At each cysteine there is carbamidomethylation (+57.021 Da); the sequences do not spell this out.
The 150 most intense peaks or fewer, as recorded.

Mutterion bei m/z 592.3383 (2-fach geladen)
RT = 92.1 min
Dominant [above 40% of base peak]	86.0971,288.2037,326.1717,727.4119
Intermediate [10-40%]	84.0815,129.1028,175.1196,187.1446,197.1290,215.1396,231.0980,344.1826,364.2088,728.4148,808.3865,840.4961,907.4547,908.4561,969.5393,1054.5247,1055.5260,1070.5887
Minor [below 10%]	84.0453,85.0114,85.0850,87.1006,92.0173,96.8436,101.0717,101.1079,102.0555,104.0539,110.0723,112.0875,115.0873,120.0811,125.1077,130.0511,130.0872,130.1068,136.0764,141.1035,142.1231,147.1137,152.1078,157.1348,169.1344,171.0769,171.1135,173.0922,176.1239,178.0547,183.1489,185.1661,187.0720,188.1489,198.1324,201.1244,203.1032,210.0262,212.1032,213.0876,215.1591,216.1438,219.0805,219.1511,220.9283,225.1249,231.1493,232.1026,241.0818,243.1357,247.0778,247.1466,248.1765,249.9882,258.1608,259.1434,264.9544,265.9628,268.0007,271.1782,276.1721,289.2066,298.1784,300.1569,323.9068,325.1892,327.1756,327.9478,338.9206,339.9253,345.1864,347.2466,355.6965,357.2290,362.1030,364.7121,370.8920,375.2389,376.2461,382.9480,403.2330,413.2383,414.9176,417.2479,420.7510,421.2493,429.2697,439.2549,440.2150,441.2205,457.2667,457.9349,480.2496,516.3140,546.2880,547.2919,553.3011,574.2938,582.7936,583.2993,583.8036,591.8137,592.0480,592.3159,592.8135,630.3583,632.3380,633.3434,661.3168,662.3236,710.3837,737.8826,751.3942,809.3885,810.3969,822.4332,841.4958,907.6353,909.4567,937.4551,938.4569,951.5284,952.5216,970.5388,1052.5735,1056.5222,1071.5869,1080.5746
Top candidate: ITELPNLDIR [0.99]
Precursor mass error: +1.0 ppm
Bond coverage: 9 of 9
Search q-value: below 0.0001
Residues whose order the peaks leave open: none
Interpreted peaks:
84.0453 imm E-H2O
86.0971 imm L/I
87.1006 imm L/I+i
102.0555 imm E
112.0875 imm R-NH3
175.1196 y1
176.1239 y1+i
187.1446 a2
188.1489 a2+i
197.1290 b2-H2O
198.1324 b2-H2O+i
203.1032 int. TE-CO
212.1032 int. PN
213.0876 int. TE-H2O
215.1396 b2
216.1438 b2+i
225.1249 int. EL-H2O
231.0980 int. TE
232.1026 int. TE+i
243.1357 int. EL
271.1782 y2-NH3
288.2037 y2
289.2066 y2+i
325.1892 int. LPN
326.1717 b3-H2O
327.1756 b3-H2O+i
344.1826 b3
345.1864 b3+i
355.6965 y6-NH3²⁺
364.2088 y6²⁺
364.7121 y6²⁺+i
403.2330 y3
420.7510 y7²⁺
421.2493 y7²⁺+i
429.2697 a4
439.2549 b4-H2O
440.2150 int. PNLD
441.2205 int. PNLD+i
457.2667 b4
516.3140 y4
553.3011 int. PNLDI
630.3583 y5
710.3837 y6-NH3
727.4119 y6
728.4148 y6+i
840.4961 y7
841.4958 y7+i
951.5284 y8-H2O
969.5393 y8
970.5388 y8+i
1052.5735 y9-H2O
1070.5887 y9
1071.5869 y9+i

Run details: The sample was digested using trypsin. The instrument was Q Exactive.